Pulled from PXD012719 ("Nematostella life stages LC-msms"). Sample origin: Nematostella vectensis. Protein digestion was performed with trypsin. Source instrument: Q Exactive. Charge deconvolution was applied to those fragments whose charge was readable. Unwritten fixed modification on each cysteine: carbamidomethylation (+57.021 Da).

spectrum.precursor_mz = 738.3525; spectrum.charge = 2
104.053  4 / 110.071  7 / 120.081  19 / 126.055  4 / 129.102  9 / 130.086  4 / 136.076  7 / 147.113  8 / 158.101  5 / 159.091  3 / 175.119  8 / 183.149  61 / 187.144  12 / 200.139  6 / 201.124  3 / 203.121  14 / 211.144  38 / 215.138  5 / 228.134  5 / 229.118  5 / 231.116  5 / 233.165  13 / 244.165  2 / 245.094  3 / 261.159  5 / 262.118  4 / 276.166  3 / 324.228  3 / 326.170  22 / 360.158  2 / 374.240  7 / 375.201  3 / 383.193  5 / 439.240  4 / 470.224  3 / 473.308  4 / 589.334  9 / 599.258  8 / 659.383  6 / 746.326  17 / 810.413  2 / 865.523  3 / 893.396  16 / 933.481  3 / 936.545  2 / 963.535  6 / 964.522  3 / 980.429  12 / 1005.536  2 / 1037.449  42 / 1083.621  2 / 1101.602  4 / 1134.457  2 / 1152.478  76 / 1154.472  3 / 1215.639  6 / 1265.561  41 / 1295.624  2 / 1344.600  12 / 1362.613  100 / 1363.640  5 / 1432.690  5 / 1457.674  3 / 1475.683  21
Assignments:
175.12	y1
276.17	y2
599.26	y4
746.33	y5
893.40	y6
980.43	y7
1037.45	y8
1152.48	y9
1265.56	y10
1362.61	y11
211.14	b2
324.23	b3
1134.46	y9-H2O
1344.60	y11-H2O
183.15	a2
201.12	int(LD-CO)
229.12	int(LD)
326.17	int(PLD)
383.19	int(PLDG)
470.22	int(PLDGS)
120.08	imm F
136.08	imm Y
Top candidate: IPLDGSFFCYTR
Reliability: confident
Explained intensity: 69%
Cleavages seen: 10 of 11
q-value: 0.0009
Protein match: Aldehyde dehydrogenase domain-containing protein (NEMVEDRAFT_v1g179476, A7RLS5)
Location: 167-178
Organism: Nematostella vectensis
Measured neutral mass: 1474.690 Da
Residues the ladder does not order: C9-Y10